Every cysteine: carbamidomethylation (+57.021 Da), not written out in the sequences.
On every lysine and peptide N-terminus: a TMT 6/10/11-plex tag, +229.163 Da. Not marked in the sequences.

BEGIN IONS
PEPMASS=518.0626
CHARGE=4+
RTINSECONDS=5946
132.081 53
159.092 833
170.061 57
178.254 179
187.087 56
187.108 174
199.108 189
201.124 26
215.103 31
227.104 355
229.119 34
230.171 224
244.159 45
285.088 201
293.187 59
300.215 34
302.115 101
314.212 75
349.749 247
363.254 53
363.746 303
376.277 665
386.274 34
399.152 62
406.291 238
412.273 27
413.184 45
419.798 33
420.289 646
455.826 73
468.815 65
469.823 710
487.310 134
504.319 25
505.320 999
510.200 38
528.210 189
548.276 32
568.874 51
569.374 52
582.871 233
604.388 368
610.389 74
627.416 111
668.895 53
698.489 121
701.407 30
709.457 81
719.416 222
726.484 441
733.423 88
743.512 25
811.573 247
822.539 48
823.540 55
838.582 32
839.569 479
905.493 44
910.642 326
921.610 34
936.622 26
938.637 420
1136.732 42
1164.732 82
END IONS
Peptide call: RGIAVIVPEWDVEK
Posterior probability: 99%
Mods: only the fixed ones
Chemical formula: C90[13C]8H159N21[15N]2O25
Precursor mass error: +6.1 ppm
Backbone bonds with an ion: 10 of 13
Species: Desulfitobacterium hafniense
Interpreted peaks: 505.32 [y2], 159.09 [imm(W)], 469.82 [b7 2+], 376.28 [y1], 420.29 [b6 2+], 839.57 [b6], 726.48 [b5], 938.64 [b7], 604.39 [y3], 227.10 [PE internal], 910.64 [a7], 363.75 [b5 2+], 811.57 [a6], 582.87 [b9 2+], 230.17 [whole tag], 719.42 [y4], 199.11 [PE-CO internal], 528.21 [PEWD internal], 187.11 [DV-CO internal], 487.31 [y2-H2O], 698.49 [a5], 627.42 [b4], 302.12 [WD internal], 733.42 [b11 2+], 1164.73 [b9], 709.46 [b5-NH3], 314.21 [b4 2+], 610.39 [b4-NH3], 822.54 [b6-NH3], 244.16 [y2-H2O 2+], 413.18 [PEW internal], 905.49 [y5], 1136.73 [a9], 921.61 [b7-NH3], 229.12 [VE internal], 386.27 [b1], 215.10 [DV internal], 701.41 [y4-H2O], 201.12 [VE-CO internal]

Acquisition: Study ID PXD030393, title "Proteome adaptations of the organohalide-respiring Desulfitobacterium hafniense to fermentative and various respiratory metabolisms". Origin (species): Desulfitobacterium hafniense DCB-2. Digestion: trypsin. Fragmentation: HCD; instrument: Orbitrap Fusion Lumos.